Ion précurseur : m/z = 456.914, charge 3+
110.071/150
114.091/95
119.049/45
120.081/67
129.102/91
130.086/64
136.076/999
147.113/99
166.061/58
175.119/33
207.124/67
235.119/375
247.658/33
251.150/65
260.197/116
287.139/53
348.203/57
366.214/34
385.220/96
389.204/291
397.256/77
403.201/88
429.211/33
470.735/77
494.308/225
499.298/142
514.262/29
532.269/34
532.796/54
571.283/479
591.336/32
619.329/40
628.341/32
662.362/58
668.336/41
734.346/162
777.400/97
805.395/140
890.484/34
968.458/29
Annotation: 136.076 immonium Y, 235.119 internal PH, 494.308 y4, 110.071 immonium H, 260.197 y2, 147.113 y1, 385.220 internal IRD, 114.091 a1, 129.102 y1-H2O, 397.256 y3, 207.124 internal PH-CO, 251.150 internal HL, 130.086 y1-NH3, 348.203 internal PHL, 532.796 y9²⁺, 287.139 b2-H2O, 429.211 b7-H2O²⁺, 247.658 y4²⁺, 514.262 internal EIRD
Assignment: (fo)-IYGEIRDPHLK
Reliability: 90%
Observed mass: 1367.720 Da | Stretches of unproven order: I1-Y2, G3-D7

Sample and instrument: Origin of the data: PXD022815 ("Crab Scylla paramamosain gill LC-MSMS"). Taxon: Scylla paramamosain. Proteins were digested with trypsin. Acquisition details: instrument Orbitrap Fusion Lumos, fragmentation HCD.